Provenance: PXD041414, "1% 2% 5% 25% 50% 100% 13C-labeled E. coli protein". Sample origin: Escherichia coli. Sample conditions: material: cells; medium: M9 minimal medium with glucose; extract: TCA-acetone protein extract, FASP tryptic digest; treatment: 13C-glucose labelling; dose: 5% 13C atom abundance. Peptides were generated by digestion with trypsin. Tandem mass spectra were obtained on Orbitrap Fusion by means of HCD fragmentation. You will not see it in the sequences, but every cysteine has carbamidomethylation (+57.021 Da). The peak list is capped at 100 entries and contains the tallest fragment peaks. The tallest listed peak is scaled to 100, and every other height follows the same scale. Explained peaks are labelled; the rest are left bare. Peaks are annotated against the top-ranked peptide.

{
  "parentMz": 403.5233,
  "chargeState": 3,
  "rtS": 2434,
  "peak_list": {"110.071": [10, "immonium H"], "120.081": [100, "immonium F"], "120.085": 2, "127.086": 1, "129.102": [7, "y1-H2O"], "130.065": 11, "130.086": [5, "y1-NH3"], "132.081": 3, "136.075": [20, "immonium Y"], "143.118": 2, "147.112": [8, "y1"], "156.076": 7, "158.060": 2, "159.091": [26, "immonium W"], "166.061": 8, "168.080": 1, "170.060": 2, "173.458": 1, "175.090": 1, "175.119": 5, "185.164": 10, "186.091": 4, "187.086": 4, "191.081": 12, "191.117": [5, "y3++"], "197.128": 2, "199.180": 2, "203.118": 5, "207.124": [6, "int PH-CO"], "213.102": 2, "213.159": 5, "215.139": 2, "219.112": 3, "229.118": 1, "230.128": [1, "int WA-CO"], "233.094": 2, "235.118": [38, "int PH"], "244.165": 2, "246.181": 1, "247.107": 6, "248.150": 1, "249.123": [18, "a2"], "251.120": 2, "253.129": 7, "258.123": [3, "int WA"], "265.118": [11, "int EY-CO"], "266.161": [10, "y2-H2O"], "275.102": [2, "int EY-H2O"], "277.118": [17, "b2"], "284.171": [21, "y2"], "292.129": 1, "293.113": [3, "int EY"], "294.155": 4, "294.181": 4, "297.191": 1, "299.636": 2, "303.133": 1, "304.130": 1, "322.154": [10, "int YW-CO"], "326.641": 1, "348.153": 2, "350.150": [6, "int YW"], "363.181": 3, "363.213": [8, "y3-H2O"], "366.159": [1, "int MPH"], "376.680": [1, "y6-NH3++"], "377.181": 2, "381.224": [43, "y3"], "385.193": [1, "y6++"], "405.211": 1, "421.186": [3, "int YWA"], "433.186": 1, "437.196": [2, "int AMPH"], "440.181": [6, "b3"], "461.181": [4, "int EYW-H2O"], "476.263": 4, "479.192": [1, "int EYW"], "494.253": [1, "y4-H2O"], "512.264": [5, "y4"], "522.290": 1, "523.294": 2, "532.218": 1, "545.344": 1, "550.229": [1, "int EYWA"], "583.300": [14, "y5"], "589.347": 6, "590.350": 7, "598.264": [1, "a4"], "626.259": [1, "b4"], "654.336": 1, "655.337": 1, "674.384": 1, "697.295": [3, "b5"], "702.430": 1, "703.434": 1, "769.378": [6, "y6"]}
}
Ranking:
  FEYWAMPHK (confidence 99%)
PTMs: none
Monoisotopic mass: 1207.5485 Da
Cleavages seen: 7 of 8
Protein: Protein/nucleic acid deglycase 1 (hchA, P31658)
Location: 104-112
Precursor neutral mass: 1207.548 Da
Order not fixed by the main ion series: F1-E2